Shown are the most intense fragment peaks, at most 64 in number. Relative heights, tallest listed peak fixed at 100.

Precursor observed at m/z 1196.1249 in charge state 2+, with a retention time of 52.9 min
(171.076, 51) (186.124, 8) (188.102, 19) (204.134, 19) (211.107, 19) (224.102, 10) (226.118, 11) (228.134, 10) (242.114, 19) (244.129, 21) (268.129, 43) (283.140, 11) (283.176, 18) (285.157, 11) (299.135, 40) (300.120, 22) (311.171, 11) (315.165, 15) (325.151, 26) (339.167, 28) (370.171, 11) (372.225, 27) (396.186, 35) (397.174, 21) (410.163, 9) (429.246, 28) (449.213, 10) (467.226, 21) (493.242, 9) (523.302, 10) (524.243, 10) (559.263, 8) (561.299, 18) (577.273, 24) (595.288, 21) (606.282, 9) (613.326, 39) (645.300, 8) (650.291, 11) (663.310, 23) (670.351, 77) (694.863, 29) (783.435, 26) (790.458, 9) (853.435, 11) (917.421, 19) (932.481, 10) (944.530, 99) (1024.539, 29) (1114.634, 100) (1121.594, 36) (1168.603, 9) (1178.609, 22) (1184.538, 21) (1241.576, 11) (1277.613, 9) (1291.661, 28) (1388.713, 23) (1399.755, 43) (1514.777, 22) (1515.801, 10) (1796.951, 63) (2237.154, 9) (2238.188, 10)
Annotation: 523.302 y5; 790.458 y8 +PIG; 944.530 y10 +PG; 1114.634 y12 +GL; 1399.755 y15 +GLN(+0.98); 1514.777 y16 +D; 1796.951 y19 +PGK; 2237.154 y25; 396.186 b5; 467.226 b6 +A; 524.243 b7 +G; 595.288 b8 +A; 1277.613 b15; 449.213 b6-H2O; 577.273 b8-H2O; 224.102 int(PGS-H2O); 226.118 int(GAP); 242.114 int(PGS); 283.140 int(GAPG); 283.176 int(PGK); 339.167 int(PPGS); 370.171 int(PGSAG)
Proposed peptide: GPPGSAGAPGKDGLN(+0.98)GLPGPIGPPGPR (very likely)
PTMs: deamidation on N15; Theoretical neutral mass: 2390.2343 Da; Mass error: +0.4 ppm; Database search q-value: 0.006; Order not fixed by the main ion series: G1-P2, P3-S5, P9-K11, G13-N15, G16-L17, P18-G19, P20-G22, P23-R27

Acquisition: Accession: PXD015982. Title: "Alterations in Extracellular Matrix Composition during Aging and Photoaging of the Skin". The sample was taken from Homo sapiens. Experimental condition: material: skin, hip; extract: insoluble ECM fraction (CNBr digest). Enzymatic digestion was performed using trypsin. MS/MS acquired on LTQ Orbitrap Velos.